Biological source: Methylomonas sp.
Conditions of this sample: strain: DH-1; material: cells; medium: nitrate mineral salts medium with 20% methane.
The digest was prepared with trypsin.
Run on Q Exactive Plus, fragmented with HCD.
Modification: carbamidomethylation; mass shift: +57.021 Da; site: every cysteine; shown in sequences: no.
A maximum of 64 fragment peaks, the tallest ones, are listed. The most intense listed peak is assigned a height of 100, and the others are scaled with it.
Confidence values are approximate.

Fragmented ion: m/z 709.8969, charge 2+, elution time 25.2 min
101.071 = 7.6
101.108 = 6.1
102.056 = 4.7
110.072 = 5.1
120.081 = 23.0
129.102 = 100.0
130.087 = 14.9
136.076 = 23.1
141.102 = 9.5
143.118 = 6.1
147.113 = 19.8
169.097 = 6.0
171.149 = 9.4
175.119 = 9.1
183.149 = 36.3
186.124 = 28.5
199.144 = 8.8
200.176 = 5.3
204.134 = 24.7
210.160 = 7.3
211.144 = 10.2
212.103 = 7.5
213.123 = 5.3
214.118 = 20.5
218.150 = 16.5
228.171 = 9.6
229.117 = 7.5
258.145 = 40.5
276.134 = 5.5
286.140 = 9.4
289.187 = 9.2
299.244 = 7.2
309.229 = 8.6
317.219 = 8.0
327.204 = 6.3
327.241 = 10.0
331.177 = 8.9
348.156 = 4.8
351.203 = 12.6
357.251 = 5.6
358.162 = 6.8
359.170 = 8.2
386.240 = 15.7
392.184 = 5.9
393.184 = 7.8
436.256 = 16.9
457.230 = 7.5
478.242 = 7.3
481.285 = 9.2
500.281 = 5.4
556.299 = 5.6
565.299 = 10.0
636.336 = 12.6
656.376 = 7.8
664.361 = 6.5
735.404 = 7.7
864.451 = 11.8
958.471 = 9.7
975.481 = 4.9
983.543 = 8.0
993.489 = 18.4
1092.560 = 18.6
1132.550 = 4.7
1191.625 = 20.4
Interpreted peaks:
101.108 a1
102.056 imm E
120.081 imm F
129.102 y1-H2O
130.087 y1-NH3
147.113 y1
200.176 a2
210.160 b2-H2O
211.144 b2-NH3
218.150 y2
228.171 b2
289.187 y3
299.244 a3
309.229 b3-H2O
327.241 b3
348.156 int(AEF)
358.162 int(VEE)
436.256 y4
457.230 int(VVEE)
565.299 y5
636.336 y6
735.404 y7
864.451 y8
975.481 y9-H2O
983.543 b9
993.489 y9
1092.560 y10
1191.625 y11
Putative peptide: KVVVEEVAEFAAK
Confidence in the match: 99%
Modified residues: none; Chemical formula: C65H107N15O20; Mass error: -1.7 ppm; Explained intensity: 50%; Residues the ladder does not order: K1-V2